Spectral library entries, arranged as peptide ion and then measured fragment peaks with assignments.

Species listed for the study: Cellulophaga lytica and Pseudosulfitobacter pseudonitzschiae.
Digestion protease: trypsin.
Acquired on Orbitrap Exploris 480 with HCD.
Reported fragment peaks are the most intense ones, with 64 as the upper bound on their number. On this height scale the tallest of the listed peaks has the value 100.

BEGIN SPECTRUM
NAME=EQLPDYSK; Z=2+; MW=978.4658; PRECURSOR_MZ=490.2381
|mz|I(rel)|annotation|
|---:|---:|---:|
|102.055|11|a1|
|104.053|18||
|110.071|13||
|120.081|6||
|129.066|17||
|129.102|26|y1-H2O|
|130.086|14|y1-NH3|
|136.076|12|imm(Y)|
|146.063|4||
|147.076|5||
|147.113|22|y1|
|175.119|5||
|207.113|16||
|209.104|8||
|212.103|9||
|213.087|11|int PD|
|225.099|7||
|234.145|10|y2|
|235.109|7||
|235.145|4||
|240.098|38|b2-H2O|
|258.109|17|b2|
|260.198|5||
|296.135|5||
|305.148|16|y5++|
|308.160|4||
|325.187|5||
|328.153|6||
|353.183|6|b3-H2O|
|356.138|4||
|364.151|4||
|376.151|9|int PDY|
|397.209|19|y3|
|405.200|4||
|427.176|6||
|433.186|5||
|449.203|4||
|453.751|7||
|463.182|7|int PDYS|
|496.727|7||
|497.320|4||
|503.294|7||
|512.236|12|y4|
|525.314|7||
|532.246|6||
|536.240|6||
|561.226|4||
|561.340|4||
|564.234|8||
|570.250|5||
|591.279|5|y5-H2O|
|604.774|4||
|609.289|100|y5|
|616.380|10||
|669.846|7||
|708.392|9||
|716.366|7||
|722.372|30|y6|
|737.404|5||
|745.420|15||
|760.340|9||
|809.441|9||
|833.396|4||
|906.495|13||
END SPECTRUM
Probability: 0.90

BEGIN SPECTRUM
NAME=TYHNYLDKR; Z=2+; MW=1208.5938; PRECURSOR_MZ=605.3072
|mz|I(rel)|annotation|
|---:|---:|---:|
|104.017|9||
|110.071|42|imm(H)|
|120.081|10||
|127.087|13||
|129.103|12||
|136.075|5|imm(Y)|
|147.059|18||
|175.090|15||
|175.119|27|y1|
|185.163|5||
|199.070|5||
|203.083|6||
|221.127|5||
|237.124|27|a2|
|252.109|12|int HN|
|265.117|4|b2|
|289.160|6||
|303.214|94|y2|
|304.093|7||
|320.140|7||
|377.128|5||
|384.162|7|b3-H2O|
|401.147|5||
|402.177|29|b3|
|403.168|7||
|415.169|5|int YHN|
|464.735|11|y7-NH3++|
|473.249|100|y7++|
|489.241|13||
|503.710|6||
|516.217|9|b4|
|531.317|7||
|534.214|6||
|554.782|14|y8++|
|555.271|6||
|561.260|5||
|577.260|12||
|583.284|4||
|587.313|9||
|587.780|4||
|588.259|5||
|596.289|7||
|596.789|11|precursor-NH3++|
|643.283|29||
|679.277|6|b5|
|694.387|20|y5|
|703.337|28||
|774.374|5||
|791.408|9|y6-NH3|
|792.370|5|b6|
|808.432|61|y6|
|814.352|4||
|832.381|22||
|886.389|10||
|887.378|5||
|895.416|4||
|907.393|20|b7|
|908.384|5||
|945.491|35|y7|
|960.449|9||
|997.450|4||
|1006.427|29||
|1010.460|8||
|1081.480|7||
END SPECTRUM
Probability: 0.99

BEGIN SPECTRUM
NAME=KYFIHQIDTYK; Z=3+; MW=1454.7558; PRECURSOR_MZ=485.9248
|mz|I(rel)|annotation|
|---:|---:|---:|
|110.071|70|imm(H)|
|120.081|26|imm(F)|
|129.102|85|y1-H2O|
|130.086|18|y1-NH3|
|131.082|8||
|136.076|38|imm(Y)|
|147.113|32|y1|
|166.062|7||
|175.119|13||
|199.108|13||
|204.134|11||
|227.103|9||
|234.124|39||
|247.144|7||
|251.151|14||
|262.119|7||
|283.145|15||
|310.178|8|y2|
|311.139|10||
|315.169|7||
|333.177|11||
|366.181|7||
|393.224|13||
|411.221|16|y3|
|430.735|44||
|439.233|15|b3|
|441.236|7||
|452.730|21|y7++|
|467.226|21||
|468.710|9||
|474.577|8||
|479.920|26|precursor-H2O+++|
|480.255|33|precursor-NH3+++|
|499.261|17||
|506.309|10||
|509.271|7|y8++|
|526.251|12|y4|
|546.290|17||
|550.301|7||
|555.806|7||
|556.292|7||
|567.326|9||
|578.301|10||
|582.810|12|y9++|
|595.321|23||
|612.347|9||
|613.323|9||
|634.367|49||
|639.331|14|y5|
|656.334|7||
|663.843|43||
|664.343|45|y10++|
|669.336|8||
|689.365|11|b5|
|709.352|48||
|710.387|7||
|725.434|12||
|728.427|7||
|750.370|9|y6-NH3|
|763.412|29||
|767.397|18|y6|
|860.463|100||
|866.405|18||
|904.453|14|y7|
END SPECTRUM
Probability: 0.90